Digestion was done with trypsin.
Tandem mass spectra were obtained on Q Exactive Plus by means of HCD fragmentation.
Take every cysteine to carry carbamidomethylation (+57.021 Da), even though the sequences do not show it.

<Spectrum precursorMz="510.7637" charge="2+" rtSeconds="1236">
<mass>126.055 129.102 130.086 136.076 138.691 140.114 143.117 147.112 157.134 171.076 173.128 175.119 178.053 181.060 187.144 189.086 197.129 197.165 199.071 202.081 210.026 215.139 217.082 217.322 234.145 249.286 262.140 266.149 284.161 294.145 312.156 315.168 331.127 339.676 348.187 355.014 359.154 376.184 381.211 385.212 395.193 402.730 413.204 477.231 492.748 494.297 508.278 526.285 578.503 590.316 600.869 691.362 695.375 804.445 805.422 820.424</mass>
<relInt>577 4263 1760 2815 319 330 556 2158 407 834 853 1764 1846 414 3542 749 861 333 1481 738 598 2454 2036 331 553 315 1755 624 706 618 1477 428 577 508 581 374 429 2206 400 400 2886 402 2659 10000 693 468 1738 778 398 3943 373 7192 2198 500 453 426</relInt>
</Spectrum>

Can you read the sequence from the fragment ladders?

The precursor m/z of 510.7637 at charge 2+ translates to a neutral mass of 1019.513 Da.

y series, read from the C-terminus, beginning at water plus a proton (19.018):
y1 147.112: +128.094 = K
y2 262.140: +115.028 = D
y3 376.184: +114.044 = N
y4 477.231: +101.047 = T
y5 590.316: +113.085 = L/I
y6 691.362: +101.046 = T
y7 804.445: +113.083 = L/I
Final y -> MH+: 216.08 = a gap (could be D + T, or E + S, in either order)

Together the steps give [216.08]LTLTNDK, with each open stretch written as its mass. I and L are not distinguished.

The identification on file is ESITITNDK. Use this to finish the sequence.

ES accounts for the 216.08 gap (calc. 216.075).
Total: 1019.514 Da calculated, 1019.513 Da from the precursor.

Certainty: 99%
What each peak is:
m/z 129.102: y1-H2O
m/z 130.086: y1-NH3
m/z 147.112: y1
m/z 187.144: internal-IT-CO
m/z 189.086: a2
m/z 197.129: internal-IT-H2O
m/z 199.071: b2-H2O
m/z 215.139: internal-IT
m/z 217.082: b2
m/z 262.140: y2
m/z 312.156: b3-H2O
m/z 331.127: internal-TND
m/z 359.154: y3-NH3
m/z 376.184: y3
m/z 402.730: y7 2+
m/z 413.204: b4-H2O
m/z 477.231: y4
m/z 526.285: b5-H2O
m/z 590.316: y5
m/z 691.362: y6
m/z 804.445: y7